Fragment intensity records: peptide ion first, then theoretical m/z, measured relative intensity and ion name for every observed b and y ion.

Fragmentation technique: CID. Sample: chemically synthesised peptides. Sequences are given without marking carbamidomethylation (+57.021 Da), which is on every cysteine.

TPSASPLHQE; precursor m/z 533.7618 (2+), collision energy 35
199.108, 7 b2
276.119, 4 y2
286.140, 2 b3
312.161, 2 y5²⁺
355.677, 2 y6²⁺
357.177, 4 b4
391.196, 4 y7²⁺
396.206, 2 b8²⁺
413.178, 10 y3
434.712, 6 y8²⁺
444.209, 27 b5
460.235, 19 b9²⁺
483.238, 33 y9²⁺
526.262, 3 y4
541.262, 1 b6
623.315, 100 y5
654.346, 2 b7
710.347, 20 y6
781.384, 10 y7
791.405, 9 b8
868.416, 20 y8
919.463, 1 b9
965.469, 1 y9

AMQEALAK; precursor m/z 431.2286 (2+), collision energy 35
147.113, 3 y1
201.639, 1 y4²⁺
203.085, 24 b2
218.150, 7 y2
266.160, 1 y5²⁺
330.190, 24 y6²⁺
331.143, 11 b3
331.234, 11 y3
395.710, 22 y7²⁺
402.271, 5 y4
460.186, 3 b4
531.223, 24 b5
531.314, 24 y5
644.307, 7 b6
659.372, 100 y6
715.344, 6 b7
790.413, 1 y7

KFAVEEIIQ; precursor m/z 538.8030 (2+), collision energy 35
260.160, 19 y2
276.171, 1 b2
288.163, 1 b5²⁺
347.208, 2 b3
352.684, 1 b6²⁺
373.245, 3 y3
409.226, 2 b7²⁺
446.276, 17 b4
465.768, 6 b8²⁺
502.287, 10 y4
575.319, 12 b5
631.330, 13 y5
704.361, 7 b6
730.398, 3 y6
801.435, 1 y7
817.445, 39 b7
930.529, 100 b8
948.504, 1 y8

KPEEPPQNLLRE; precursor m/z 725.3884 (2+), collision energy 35
226.155, 7 b2
304.162, 2 y2
355.198, 2 b3
403.706, 1 b7²⁺
417.246, 2 y3
435.246, 2 y7²⁺
460.727, 1 b8²⁺
483.772, 34 y8²⁺
484.240, 34 b4
517.269, 1 b9²⁺
530.330, 3 y4
548.293, 1 y9²⁺
573.811, 1 b10²⁺
581.293, 1 b5
612.815, 1 y10²⁺
644.373, 3 y5
651.862, 16 b11²⁺
661.341, 41 y11²⁺
678.346, 1 b6
772.431, 1 y6
806.404, 1 b7
869.484, 9 y7
920.447, 1 b8
966.537, 100 y8
1033.531, 2 b9
1095.579, 27 y9
1146.615, 2 b10
1224.622, 20 y10
1302.716, 1 b11
1321.675, 11 y11

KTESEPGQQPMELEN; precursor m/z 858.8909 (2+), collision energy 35
262.103, 1 y2
359.193, 2 b3
365.174, 1 b7²⁺
375.187, 6 y3
429.204, 2 b8²⁺
446.225, 2 b4
493.233, 1 b9²⁺
504.230, 3 y4
575.267, 66 b5
607.280, 1 b11²⁺
635.271, 1 y5
671.801, 6 b12²⁺
672.320, 1 b6
728.343, 19 b13²⁺
729.341, 7 b7
732.323, 85 y6
792.864, 71 b14²⁺
857.400, 1 b8
985.458, 100 b9
988.440, 3 y8
1045.462, 3 y9
1082.511, 2 b10
1142.515, 100 y10
1213.552, 13 b11
1271.557, 5 y11
1342.594, 22 b12
1358.589, 3 y12
1455.678, 20 b13
1487.632, 1 y13
1584.721, 1 b14
1588.680, 1 y14

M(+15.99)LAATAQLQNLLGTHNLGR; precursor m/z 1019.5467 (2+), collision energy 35
332.164, 2 b3
345.224, 3 y3
403.201, 1 b4
459.267, 16 y4
504.249, 3 b5
547.807, 2 y10²⁺
575.286, 3 b6
596.326, 28 y5
668.378, 2 y12²⁺
697.374, 20 y6
703.344, 8 b7
732.408, 6 y13²⁺
754.395, 100 y7
767.926, 5 y14²⁺
790.417, 4 b15²⁺
816.428, 9 b8
818.450, 10 y15²⁺
847.438, 5 b16²⁺
853.968, 11 y16²⁺
867.480, 43 y8
889.487, 38 y17²⁺
932.491, 5 b18²⁺
944.487, 18 b9
980.564, 23 y9
1058.530, 5 b10
1094.607, 38 y10
1171.614, 18 b11
1222.665, 44 y11
1284.698, 13 b12
1335.749, 33 y12
1341.719, 5 b13
1442.767, 5 b14
1463.808, 31 y13
1534.845, 16 y14
1579.826, 11 b15
1635.893, 19 y15
1693.869, 5 b16
1706.930, 6 y16
1777.967, 2 y17
1806.953, 9 b17
1863.974, 6 b18
1891.051, 2 y18

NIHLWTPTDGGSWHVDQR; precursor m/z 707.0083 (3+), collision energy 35
209.606, 1 y3²⁺
228.134, 1 b2
259.140, 1 y4²⁺
303.178, 77 y2
327.670, 1 y5²⁺
365.193, 21 b3
383.206, 2 b6²⁺
418.204, 5 y3
420.709, 2 y6²⁺
478.277, 25 b4
482.256, 1 b8²⁺
492.736, 1 y8²⁺
517.273, 11 y4
521.247, 29 y9²⁺
539.769, 1 b9²⁺
568.280, 1 b10²⁺
578.760, 5 y10²⁺
596.791, 2 b11²⁺
629.284, 2 y11²⁺
640.307, 2 b12²⁺
654.332, 17 y5
664.357, 18 b5
677.810, 48 y12²⁺
728.334, 38 y13²⁺
733.347, 1 b13²⁺
765.404, 13 b6
821.374, 100 y14²⁺
840.411, 5 y6
862.457, 1 b7
927.443, 1 y7
963.505, 1 b8
984.465, 1 y8
1041.486, 6 y9
1078.532, 10 b9
1135.553, 2 b10
1156.513, 1 y10
1192.575, 2 b11
1279.607, 1 b12
1354.613, 3 y12
1455.661, 1 y13
1465.686, 2 b13
1641.740, 1 y14

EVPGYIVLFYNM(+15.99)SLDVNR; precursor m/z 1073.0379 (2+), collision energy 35
326.171, 1 b3
383.193, 1 b4
388.230, 15 y3
503.257, 48 y4
546.256, 5 b5
564.261, 1 y9²⁺
616.341, 13 y5
659.340, 17 b6
694.337, 1 y11²⁺
703.373, 32 y6
758.408, 20 b7
800.414, 1 y13²⁺
850.409, 17 y7
871.492, 40 b8
881.945, 1 y14²⁺
964.452, 57 y8
1008.517, 4 y17²⁺
1018.561, 47 b9
1127.515, 99 y9
1181.624, 28 b10
1274.583, 100 y10
1295.667, 5 b11
1387.667, 65 y11
1442.702, 11 b12
1486.736, 33 y12
1529.734, 8 b13
1599.820, 12 y13
1642.819, 10 b14
1757.845, 6 b15
1762.883, 1 y14
1819.905, 1 y15
1856.914, 11 b16
1916.958, 2 y16
1970.957, 2 b17

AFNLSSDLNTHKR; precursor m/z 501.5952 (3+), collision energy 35
152.111, 1 y2²⁺
175.119, 1 y1
219.113, 9 b2
271.164, 1 y4²⁺
303.214, 1 y2
328.185, 1 y5²⁺
333.156, 7 b3
384.727, 2 y6²⁺
440.273, 1 y3
442.241, 2 y7²⁺
446.240, 9 b4
485.757, 11 y8²⁺
529.273, 48 y9²⁺
533.272, 2 b5
541.320, 1 y4
585.815, 22 y10²⁺
620.304, 2 b6
642.836, 100 y11²⁺
655.363, 1 y5
664.833, 1 b12²⁺
716.371, 3 y12²⁺
735.331, 1 b7
768.448, 1 y6
848.415, 1 b8
883.474, 1 y7
970.506, 1 y8
1057.538, 1 y9

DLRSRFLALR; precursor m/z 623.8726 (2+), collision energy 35
175.119, 1 y1
229.118, 2 b2
288.203, 2 y2
310.200, 1 y5²⁺
314.680, 1 b5²⁺
359.240, 1 y3
385.219, 3 b3
388.214, 1 b6²⁺
388.250, 1 y6²⁺
431.767, 2 y7²⁺
444.756, 3 b7²⁺
472.251, 2 b4
472.324, 2 y4
480.275, 1 b8²⁺
509.817, 2 y8²⁺
536.817, 17 b9²⁺
566.359, 100 y9²⁺
619.393, 1 y5
628.353, 1 b5
775.421, 1 b6
775.494, 1 y6
862.526, 4 y7
888.505, 1 b7
959.542, 1 b8
1018.627, 1 y8
1072.626, 4 b9

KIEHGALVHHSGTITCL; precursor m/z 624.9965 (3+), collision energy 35
186.118, 1 b3²⁺
242.186, 1 b2
292.133, 20 y2
318.677, 1 b6²⁺
371.229, 1 b3
375.219, 2 b7²⁺
393.180, 15 y3
424.753, 3 b8²⁺
493.283, 3 b9²⁺
506.264, 2 y4
508.288, 1 b4
513.245, 2 y9²⁺
561.812, 6 b10²⁺
562.779, 2 y10²⁺
565.309, 1 b5
605.328, 3 b11²⁺
607.312, 10 y5
619.322, 1 y11²⁺
633.839, 1 b12²⁺
636.346, 1 b6
654.840, 1 y12²⁺
664.333, 1 y6
683.351, 1 y13²⁺
684.363, 10 b13²⁺
740.905, 86 b14²⁺
749.430, 2 b7
751.365, 4 y7
751.880, 4 y14²⁺
791.428, 100 b15²⁺
816.402, 9 y15²⁺
848.499, 2 b8
871.444, 56 b16²⁺
872.944, 24 y16²⁺
888.424, 1 y8
985.558, 1 b9
1025.483, 2 y9
1122.617, 1 b10
1124.552, 1 y10
1209.649, 1 b11
1237.636, 1 y11
1308.673, 1 y12
1365.694, 1 y13
1367.718, 1 b13

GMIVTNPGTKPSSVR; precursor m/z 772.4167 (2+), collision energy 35
274.187, 2 y2
302.153, 8 b3
361.219, 1 y3
401.222, 4 b4
416.238, 3 y8²⁺
448.251, 2 y4
464.764, 8 y9²⁺
500.268, 2 b10²⁺
502.269, 5 b5
521.786, 9 y10²⁺
545.304, 41 y5
572.309, 21 y11²⁺
592.311, 4 b12²⁺
616.312, 6 b6
621.844, 15 y12²⁺
673.399, 19 y6
678.386, 19 y13²⁺
685.361, 6 b14²⁺
713.365, 6 b7
774.447, 1 y7
831.468, 12 y8
871.434, 5 b9
928.521, 100 y9
999.529, 3 b10
1042.564, 24 y10
1096.582, 2 b11
1143.612, 30 y11
1183.614, 2 b12
1242.680, 5 y12
1270.646, 2 b13
1355.764, 1 y13
1369.714, 5 b14